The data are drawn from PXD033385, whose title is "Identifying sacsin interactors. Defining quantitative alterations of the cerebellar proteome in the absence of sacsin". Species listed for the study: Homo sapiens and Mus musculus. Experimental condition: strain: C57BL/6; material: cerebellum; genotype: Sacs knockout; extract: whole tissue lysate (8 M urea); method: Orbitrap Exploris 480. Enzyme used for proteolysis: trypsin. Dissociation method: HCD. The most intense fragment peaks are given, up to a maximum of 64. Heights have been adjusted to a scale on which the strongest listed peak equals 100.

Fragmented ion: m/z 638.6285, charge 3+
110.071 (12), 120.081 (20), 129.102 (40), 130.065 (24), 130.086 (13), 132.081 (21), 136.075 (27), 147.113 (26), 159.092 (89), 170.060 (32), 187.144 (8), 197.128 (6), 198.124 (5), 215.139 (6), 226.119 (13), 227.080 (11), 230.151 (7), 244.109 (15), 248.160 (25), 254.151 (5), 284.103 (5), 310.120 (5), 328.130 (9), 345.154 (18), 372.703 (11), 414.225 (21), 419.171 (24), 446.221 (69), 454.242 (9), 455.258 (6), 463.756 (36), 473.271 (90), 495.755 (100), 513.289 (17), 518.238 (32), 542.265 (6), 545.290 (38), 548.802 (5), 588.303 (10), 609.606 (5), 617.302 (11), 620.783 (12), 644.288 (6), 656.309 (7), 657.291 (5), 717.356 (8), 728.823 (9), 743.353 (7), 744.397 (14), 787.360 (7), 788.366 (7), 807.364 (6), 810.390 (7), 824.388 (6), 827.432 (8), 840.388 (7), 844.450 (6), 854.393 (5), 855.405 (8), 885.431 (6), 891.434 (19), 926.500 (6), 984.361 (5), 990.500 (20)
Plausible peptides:
#1 WGTLTDC[Trioxidation]VVM[Oxidation]RDPQTK (90%)
Mods: trioxidation on C7 and oxidation on M10 | Chemical formula: C79H128N22O29S2 | Precursor error: -1.2 ppm | Backbone bonds with an ion: 12 of 15 | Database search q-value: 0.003
Marked peaks: 129.102 = y1-H2O; 130.086 = y1-NH3; 147.113 = y1; 159.092 = imm W; 187.144 = int(TL-CO); 197.128 = int(TL-H2O); 198.124 = int(PQ-CO); 215.139 = int(TL); 226.119 = int(PQ); 230.151 = y2-H2O; 244.109 = b2; 248.160 = y2; 345.154 = b3; 372.703 = y6++; 414.225 = y7-CH4SO++; 419.171 = int(M[Oxidation]RD); 446.221 = y7++; 455.258 = y4-H2O; 463.756 = y8-CH4SO++; 473.271 = y4; 495.755 = y8++; 513.289 = y9-CH4SO++; 518.238 = int(VM[Oxidation]RD); 545.290 = y9++; 588.303 = y5; 620.783 = y10++; 656.309 = b6-H2O; 728.823 = y12++; 744.397 = y6; 827.432 = y7-CH4SO; 891.434 = y7; 926.500 = y8-CH4SO; 990.500 = y8